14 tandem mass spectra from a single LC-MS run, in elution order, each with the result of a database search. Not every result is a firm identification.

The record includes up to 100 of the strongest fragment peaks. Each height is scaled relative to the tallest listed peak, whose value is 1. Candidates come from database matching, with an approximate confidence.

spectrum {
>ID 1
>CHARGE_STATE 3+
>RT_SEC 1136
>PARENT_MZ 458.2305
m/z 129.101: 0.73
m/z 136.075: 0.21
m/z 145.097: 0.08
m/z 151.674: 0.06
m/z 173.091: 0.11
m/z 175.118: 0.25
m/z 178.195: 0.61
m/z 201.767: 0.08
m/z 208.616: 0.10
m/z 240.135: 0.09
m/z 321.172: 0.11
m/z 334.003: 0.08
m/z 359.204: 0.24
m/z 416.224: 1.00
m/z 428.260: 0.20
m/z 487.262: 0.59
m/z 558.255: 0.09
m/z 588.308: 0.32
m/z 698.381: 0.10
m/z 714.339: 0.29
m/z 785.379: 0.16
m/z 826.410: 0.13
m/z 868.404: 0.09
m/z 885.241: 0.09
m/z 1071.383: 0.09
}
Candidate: AKEAEGGAATAGPSR [0.90]
Interpreted peaks: 416.22 is y(4), 487.26 is y(5), 588.31 is y(6), 714.34 is b(8), 175.12 is y(1), 359.20 is y(3), 785.38 is b(9), 826.41 is y(10)-H2O, 173.09 is internal AT, 321.17 is y(7)-H2O(2+), 208.62 is y(4)(2+), 868.40 is b(10)-H2O, 145.10 is internal AT-CO

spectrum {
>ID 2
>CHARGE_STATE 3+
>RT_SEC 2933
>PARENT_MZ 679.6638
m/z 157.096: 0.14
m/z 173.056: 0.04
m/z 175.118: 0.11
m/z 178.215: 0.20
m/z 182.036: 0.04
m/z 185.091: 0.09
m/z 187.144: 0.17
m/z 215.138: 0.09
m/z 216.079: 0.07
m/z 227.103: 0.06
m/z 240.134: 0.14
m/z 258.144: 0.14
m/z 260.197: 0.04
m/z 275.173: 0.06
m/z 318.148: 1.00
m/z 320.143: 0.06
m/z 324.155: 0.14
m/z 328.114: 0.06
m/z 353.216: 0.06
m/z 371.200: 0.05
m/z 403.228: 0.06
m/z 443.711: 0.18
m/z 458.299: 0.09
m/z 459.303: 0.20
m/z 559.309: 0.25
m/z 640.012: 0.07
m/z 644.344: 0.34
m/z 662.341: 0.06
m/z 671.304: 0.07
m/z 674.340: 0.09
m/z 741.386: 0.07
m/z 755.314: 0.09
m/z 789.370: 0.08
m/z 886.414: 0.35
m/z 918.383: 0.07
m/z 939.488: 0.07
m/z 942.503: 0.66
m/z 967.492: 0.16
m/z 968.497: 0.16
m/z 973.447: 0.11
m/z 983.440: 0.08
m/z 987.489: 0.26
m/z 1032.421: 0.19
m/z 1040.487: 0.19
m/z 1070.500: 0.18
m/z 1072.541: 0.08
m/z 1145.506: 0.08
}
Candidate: KLEC[Carbamidomethyl]LPPEPSPDDPESVK [0.90]
Interpreted peaks: 886.41 is y(8), 644.34 is b(5), 559.31 is y(5), 1070.50 is y(10), 443.71 is y(8)(2+), 968.50 is b(8) isotope, 967.49 is b(8), 324.16 is internal PPE, 973.45 is y(9), 674.34 is y(6), 353.22 is b(3)-H2O, 328.11 is internal PDD, 371.20 is b(6)(2+)

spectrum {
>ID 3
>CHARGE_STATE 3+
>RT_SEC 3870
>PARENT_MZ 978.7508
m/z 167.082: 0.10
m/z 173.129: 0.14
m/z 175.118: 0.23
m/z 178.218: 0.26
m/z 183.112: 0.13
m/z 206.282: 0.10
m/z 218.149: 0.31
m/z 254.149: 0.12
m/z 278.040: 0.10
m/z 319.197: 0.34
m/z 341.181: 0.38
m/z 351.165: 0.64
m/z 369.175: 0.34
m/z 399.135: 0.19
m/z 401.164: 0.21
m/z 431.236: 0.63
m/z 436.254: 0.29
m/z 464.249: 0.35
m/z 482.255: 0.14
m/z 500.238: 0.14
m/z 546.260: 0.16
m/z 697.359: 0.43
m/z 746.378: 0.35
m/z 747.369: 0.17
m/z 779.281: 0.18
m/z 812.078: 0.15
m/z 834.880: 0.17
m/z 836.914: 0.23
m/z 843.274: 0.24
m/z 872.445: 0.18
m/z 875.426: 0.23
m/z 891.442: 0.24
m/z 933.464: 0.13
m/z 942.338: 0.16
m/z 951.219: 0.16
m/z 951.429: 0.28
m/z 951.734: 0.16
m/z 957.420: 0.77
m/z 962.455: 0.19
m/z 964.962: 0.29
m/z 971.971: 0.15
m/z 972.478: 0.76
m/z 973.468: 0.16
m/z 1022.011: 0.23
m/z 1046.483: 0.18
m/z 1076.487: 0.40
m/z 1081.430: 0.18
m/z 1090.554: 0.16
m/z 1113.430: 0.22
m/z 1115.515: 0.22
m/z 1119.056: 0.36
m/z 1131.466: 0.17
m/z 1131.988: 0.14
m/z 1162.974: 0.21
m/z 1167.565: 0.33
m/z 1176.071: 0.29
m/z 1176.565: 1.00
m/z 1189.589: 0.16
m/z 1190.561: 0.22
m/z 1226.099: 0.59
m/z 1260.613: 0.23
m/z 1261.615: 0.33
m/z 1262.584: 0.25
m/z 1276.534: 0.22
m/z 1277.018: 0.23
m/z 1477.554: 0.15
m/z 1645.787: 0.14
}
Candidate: [Gln->pyro-Glu]-QM[Oxidation]GTEC[Carbamidomethyl]HYFIC[Carbamidomethyl]DVGNREEVYQTAK [0.90]
Interpreted peaks: 957.42 is precursor-CH4SO(3+), 697.36 is y(12)(2+), 319.20 is y(3), 218.15 is y(2), 964.96 is y(16)(2+), 891.44 is y(15)(2+), 843.27 is b(7), 1113.43 is b(18)(2+), 1162.97 is b(19)(2+), 399.14 is b(4)-H2O, 1046.48 is y(17)(2+), 779.28 is b(7)-CH4SO, 834.88 is y(14)(2+), 942.34 is b(8)-CH4SO, 1477.55 is b(12)-CH4SO

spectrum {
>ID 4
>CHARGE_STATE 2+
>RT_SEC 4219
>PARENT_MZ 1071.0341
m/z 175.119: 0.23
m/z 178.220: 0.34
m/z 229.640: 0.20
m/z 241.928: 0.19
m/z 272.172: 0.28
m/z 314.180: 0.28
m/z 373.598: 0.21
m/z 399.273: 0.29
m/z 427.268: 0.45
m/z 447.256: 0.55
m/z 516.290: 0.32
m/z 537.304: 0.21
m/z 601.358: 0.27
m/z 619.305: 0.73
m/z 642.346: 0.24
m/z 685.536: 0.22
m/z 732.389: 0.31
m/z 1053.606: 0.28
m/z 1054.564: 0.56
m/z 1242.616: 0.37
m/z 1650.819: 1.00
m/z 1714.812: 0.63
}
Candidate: KANIPIM[Oxidation]DTGENPEVPFPR [0.90]
Interpreted peaks: 1650.82 is y(15)-CH4SO, 1714.81 is y(15), 427.27 is b(4), 1242.62 is y(11), 516.29 is y(4), 399.27 is a(4), 272.17 is y(2), 314.18 is b(3), 175.12 is y(1)

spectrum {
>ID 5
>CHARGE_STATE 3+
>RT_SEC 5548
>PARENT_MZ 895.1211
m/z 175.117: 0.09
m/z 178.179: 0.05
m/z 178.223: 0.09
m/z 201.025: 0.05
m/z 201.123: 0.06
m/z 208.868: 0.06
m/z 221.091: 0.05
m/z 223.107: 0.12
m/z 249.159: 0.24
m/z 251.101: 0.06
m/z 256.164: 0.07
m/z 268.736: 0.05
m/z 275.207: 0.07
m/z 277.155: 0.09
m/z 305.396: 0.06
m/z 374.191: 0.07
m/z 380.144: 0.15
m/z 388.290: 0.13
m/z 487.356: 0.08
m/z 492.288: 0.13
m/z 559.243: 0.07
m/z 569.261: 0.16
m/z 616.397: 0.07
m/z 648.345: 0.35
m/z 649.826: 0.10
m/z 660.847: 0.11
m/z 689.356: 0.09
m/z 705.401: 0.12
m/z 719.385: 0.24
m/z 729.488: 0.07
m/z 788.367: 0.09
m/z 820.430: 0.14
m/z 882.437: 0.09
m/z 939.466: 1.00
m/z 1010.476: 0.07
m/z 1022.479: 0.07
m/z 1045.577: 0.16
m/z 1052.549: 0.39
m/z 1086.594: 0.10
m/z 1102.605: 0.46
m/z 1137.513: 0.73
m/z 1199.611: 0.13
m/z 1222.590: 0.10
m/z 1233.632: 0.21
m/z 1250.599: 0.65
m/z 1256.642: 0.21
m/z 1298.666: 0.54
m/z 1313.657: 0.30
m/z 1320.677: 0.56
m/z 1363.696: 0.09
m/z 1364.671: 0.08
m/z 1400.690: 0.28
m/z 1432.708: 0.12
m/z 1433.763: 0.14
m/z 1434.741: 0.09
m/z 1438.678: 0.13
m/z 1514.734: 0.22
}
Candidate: AAIVHNVDSDDLISMGSNDIEVLKK [0.99]
Interpreted peaks: 1137.51 is b(11), 1250.60 is b(12), 1320.68 is y(12), 1102.61 is y(10), 1233.63 is y(11), 1045.58 is y(9), 569.26 is b(11)(2+), 820.43 is b(8), 1433.76 is y(13), 492.29 is b(5), 388.29 is y(3), 1432.71 is b(14)-H2O, 705.40 is b(7), 660.85 is y(12)(2+), 1363.70 is b(13), 487.36 is y(4), 616.40 is y(5), 256.16 is b(3), 729.49 is y(6), 1022.48 is b(10), 275.21 is y(2), 201.12 is internal IS
Probably mixed in: YLNSGGFIGYAPYVNR (2+, m/z 895.94): 175.12 is y(1), 277.16 is b(2), 648.35 is y(5), 719.39 is y(6), 882.44 is y(7), 939.47 is y(8), 1052.55 is y(9), 1199.61 is y(10), 1256.64 is y(11), 1313.66 is y(12), 1400.69 is y(13), 1514.73 is y(14)

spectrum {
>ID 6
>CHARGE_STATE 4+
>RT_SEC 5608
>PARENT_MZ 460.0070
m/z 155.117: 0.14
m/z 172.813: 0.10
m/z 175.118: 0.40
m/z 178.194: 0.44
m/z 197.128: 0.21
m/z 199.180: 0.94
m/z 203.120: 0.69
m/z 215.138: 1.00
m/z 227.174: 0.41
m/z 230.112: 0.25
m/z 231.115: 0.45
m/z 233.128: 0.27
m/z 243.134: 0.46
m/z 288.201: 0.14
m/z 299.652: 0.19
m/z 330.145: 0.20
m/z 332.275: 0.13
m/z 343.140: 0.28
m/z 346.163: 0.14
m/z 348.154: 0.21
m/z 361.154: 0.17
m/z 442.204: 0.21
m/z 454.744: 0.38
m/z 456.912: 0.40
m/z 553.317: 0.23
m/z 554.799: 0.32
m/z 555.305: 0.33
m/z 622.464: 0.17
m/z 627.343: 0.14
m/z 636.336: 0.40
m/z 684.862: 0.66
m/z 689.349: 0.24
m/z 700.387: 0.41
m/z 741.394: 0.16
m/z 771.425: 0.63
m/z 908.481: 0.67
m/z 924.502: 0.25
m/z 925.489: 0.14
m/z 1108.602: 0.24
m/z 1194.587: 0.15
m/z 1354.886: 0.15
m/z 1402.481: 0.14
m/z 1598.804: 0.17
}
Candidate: ILELPYSIHAFQHLR [0.99]
Interpreted peaks: 215.14 is internal LE-CO, 199.18 is a(2), 908.48 is y(7), 684.86 is y(11)(2+), 771.43 is y(6), 243.13 is internal LE, 227.17 is b(2), 700.39 is y(5), 636.34 is y(10)(2+), 175.12 is y(1), 456.91 is y(11)(3+), 454.74 is y(7)(2+), 555.31 is y(9)(2+) isotope, 554.80 is y(9)(2+), 1108.60 is y(9), 553.32 is y(4), 348.15 is internal PYS, 330.15 is internal PYS-H2O, 741.39 is y(12)(2+), 288.20 is y(2)

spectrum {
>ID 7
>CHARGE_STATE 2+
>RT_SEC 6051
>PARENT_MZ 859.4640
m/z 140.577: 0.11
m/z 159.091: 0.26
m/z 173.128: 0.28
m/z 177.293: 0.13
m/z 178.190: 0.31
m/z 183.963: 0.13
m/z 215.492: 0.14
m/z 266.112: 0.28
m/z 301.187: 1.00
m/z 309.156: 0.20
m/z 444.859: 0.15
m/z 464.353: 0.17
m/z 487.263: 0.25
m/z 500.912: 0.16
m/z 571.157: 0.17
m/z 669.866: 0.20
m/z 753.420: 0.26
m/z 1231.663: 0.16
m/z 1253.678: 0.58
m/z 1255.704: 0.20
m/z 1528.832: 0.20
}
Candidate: [Gln->pyro-Glu]-QGPAKPEVLSIQWPGK [0.90]
Interpreted peaks: 301.19 is y(3), 1253.68 is y(11), 266.11 is b(3), 159.09 is imm(W), 487.26 is y(4), 1231.66 is b(12)

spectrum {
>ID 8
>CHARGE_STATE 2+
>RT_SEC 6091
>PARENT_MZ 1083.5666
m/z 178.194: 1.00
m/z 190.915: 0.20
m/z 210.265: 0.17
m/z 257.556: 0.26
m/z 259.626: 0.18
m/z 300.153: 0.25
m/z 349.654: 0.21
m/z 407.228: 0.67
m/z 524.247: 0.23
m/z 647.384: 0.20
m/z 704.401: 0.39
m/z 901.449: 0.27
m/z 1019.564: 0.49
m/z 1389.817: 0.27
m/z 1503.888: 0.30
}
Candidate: LEQEYNASVILTTPTVPYK [0.60]
Interpreted peaks: 407.23 is y(3), 1019.56 is y(9), 704.40 is y(6), 1389.82 is y(13), 300.15 is internal TTP

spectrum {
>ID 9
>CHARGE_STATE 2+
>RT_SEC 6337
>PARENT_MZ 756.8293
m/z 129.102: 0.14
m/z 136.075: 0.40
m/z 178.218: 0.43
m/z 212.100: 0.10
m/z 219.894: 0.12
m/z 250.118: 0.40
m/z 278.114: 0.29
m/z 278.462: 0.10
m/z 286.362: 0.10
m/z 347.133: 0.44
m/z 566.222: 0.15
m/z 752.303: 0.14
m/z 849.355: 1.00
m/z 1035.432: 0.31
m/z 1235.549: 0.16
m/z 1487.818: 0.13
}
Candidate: NYSLWPWGSC[Carbamidomethyl]DK [0.90]
Interpreted peaks: 849.36 is y(7), 347.13 is b(3)-H2O, 250.12 is a(2), 136.08 is imm(Y), 1035.43 is y(8), 278.11 is b(2), 1235.55 is y(10), 566.22 is y(5), 752.30 is y(6), 129.10 is y(1)-H2O

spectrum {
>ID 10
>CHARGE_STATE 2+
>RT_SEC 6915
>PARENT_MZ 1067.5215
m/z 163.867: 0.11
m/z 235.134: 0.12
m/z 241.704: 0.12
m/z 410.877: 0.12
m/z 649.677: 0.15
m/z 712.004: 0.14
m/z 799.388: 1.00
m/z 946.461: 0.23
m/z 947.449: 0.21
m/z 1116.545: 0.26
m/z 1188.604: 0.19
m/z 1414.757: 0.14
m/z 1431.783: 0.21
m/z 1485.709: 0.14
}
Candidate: TLM[Oxidation]SAEANLAGLFPPNGMQR [0.60]
Interpreted peaks: 799.39 is y(7), 1116.55 is y(10), 946.46 is y(8), 947.45 is b(9), 1188.60 is b(12)

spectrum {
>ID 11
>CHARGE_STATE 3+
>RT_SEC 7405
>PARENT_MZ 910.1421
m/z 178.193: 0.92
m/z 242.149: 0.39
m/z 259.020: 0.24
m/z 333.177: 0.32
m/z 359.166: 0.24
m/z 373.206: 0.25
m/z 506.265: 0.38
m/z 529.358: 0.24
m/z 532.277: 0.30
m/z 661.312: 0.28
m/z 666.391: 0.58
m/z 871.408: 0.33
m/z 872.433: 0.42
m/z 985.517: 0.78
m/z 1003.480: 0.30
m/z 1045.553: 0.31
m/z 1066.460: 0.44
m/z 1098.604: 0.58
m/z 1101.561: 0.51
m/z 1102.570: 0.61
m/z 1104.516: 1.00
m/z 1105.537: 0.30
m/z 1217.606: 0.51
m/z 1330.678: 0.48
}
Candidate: LEGDKESLILQVSVLTDQVEAQGEK [0.90]
Interpreted peaks: 1104.52 is y(10), 985.52 is b(9), 1098.60 is b(10), 1217.61 is y(11), 872.43 is b(8), 242.15 is internal LQ, 871.41 is y(8)-NH3, 333.18 is y(3), 1003.48 is y(9), 532.28 is y(5), 661.31 is y(6)

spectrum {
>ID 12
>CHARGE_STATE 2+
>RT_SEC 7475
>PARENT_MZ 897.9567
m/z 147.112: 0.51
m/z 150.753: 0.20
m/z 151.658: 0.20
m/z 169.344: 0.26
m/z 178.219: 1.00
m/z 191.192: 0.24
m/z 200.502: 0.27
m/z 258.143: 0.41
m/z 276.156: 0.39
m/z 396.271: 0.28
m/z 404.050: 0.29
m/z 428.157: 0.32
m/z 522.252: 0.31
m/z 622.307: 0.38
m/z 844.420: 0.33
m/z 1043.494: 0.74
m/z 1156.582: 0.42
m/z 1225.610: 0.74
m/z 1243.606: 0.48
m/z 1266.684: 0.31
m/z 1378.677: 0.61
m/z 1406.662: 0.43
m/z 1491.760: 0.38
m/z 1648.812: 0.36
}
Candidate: RLPVMMDEALSYLEK [0.90]
Interpreted peaks: 1225.61 is b(11)-H2O, 1043.49 is b(9), 1378.68 is a(12), 147.11 is y(1), 1243.61 is b(11), 1406.66 is b(12), 1156.58 is b(10), 258.14 is y(2)-H2O, 276.16 is y(2), 622.31 is b(11)(2+), 1648.81 is b(14), 522.25 is b(9)(2+)

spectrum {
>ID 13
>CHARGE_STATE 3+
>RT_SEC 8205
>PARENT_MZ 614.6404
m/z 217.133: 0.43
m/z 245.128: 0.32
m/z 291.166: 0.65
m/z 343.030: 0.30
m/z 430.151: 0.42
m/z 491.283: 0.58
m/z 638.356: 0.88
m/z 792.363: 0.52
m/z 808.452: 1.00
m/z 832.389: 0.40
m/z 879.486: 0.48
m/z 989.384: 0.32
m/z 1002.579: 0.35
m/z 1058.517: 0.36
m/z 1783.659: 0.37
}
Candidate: SPASLTMSGMAGLFSISGK [0.90]
Interpreted peaks: 808.45 is y(8), 638.36 is y(6), 291.17 is y(3), 491.28 is y(5), 879.49 is y(9), 832.39 is b(9)

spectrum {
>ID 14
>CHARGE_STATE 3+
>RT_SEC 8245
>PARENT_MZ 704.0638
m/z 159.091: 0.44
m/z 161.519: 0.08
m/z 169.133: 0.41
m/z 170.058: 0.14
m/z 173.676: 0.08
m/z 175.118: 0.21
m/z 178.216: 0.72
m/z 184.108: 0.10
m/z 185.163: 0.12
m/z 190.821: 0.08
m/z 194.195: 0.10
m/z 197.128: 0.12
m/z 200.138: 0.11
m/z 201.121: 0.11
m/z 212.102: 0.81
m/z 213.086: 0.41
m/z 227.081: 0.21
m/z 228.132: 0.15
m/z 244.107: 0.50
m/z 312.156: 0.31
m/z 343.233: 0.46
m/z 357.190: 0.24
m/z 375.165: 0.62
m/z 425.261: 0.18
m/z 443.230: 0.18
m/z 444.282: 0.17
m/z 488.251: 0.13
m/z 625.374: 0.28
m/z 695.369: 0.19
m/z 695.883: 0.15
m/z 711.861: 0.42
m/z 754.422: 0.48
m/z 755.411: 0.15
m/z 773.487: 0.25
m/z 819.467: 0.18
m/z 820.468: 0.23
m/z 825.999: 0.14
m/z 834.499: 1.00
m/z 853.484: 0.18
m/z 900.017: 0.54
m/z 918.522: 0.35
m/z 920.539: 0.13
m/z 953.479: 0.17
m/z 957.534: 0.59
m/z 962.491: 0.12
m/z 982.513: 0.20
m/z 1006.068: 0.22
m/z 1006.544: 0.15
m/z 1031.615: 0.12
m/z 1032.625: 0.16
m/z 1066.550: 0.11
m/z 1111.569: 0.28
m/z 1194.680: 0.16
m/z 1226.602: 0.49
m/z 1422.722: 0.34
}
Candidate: VPDMPVRPGQLFSATLLLR [0.90]
Interpreted peaks: 834.50 is y(15)(2+), 957.53 is y(17)(2+), 900.02 is y(16)(2+), 169.13 is a(2), 312.16 is b(3), 773.49 is y(7), 1006.07 is y(18)(2+), 175.12 is y(1), 826.00 is y(15)-NH3(2+), 197.13 is b(2)

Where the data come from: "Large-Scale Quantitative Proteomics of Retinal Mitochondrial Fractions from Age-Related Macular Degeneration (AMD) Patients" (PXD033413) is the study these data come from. The specimen is from Homo sapiens. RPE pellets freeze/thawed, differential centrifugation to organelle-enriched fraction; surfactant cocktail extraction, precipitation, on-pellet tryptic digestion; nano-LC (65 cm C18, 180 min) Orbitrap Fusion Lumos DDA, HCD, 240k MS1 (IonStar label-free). Sample conditions: material: retinal pigment epithelium, organelle-enriched fraction; clinical group: early AMD (Minnesota Grading System stage 2). Proteins were cut into peptides with trypsin. These spectra were measured on Orbitrap Fusion Lumos.